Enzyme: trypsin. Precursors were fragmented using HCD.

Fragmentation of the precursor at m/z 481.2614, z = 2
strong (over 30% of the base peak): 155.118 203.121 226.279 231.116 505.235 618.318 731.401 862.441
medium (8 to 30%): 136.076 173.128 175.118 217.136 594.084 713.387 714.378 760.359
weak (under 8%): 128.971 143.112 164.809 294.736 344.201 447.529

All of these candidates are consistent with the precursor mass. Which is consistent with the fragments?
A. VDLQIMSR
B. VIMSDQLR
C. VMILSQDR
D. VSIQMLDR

The answer is C, VMILSQDR. b and y ion matches: 2 for A, 4 for B, 7 for C and 2 for D.

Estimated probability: 99%
Fragment assignments: y1 = 175.118; y4 = 505.235; y5 = 618.318; y6 = 731.401; y7 = 862.441; b2 = 231.116; b3 = 344.201; y6-H2O = 713.387; y6-NH3 = 714.378; a2 = 203.121